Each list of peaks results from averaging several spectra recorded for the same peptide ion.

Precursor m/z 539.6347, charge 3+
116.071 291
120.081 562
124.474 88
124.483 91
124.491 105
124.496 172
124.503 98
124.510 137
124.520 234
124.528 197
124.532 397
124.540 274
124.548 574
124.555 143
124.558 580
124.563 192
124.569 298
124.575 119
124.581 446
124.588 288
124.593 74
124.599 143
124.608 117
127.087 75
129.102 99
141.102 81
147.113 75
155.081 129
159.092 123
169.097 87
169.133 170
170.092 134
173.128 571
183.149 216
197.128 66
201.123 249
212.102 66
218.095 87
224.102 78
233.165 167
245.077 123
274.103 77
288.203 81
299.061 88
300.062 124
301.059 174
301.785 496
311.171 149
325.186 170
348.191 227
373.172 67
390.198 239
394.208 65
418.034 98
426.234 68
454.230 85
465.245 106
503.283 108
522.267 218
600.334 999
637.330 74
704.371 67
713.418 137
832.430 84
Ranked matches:
* SLFLATGDVLPLNEK: near certain, 99%
Modifications: none
Chemical formula: C74H121N17O23
Theoretical neutral mass: 1615.8821 Da
Bonds covered: 7 of 14
Order not fixed by the main ion series: S1-L2, L4-V9, N13-E14
Fragment annotation:
ion	m/z
y(1) +K	147.11
y(3) +NE	390.20
y(4) +L	503.28
y(5) +P	600.33
y(6) +L	713.42
b(2) +SL	201.12
b(3) +F	348.19
y(1)-H2O	129.10
y(3)-NH3	373.17
a(2)	173.13
int. TGD	274.10
int. PLN	325.19
int. PLNE	454.23
immonium F	120.08

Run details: Sample origin: Escherichia coli. Which fragmentation method? HCD.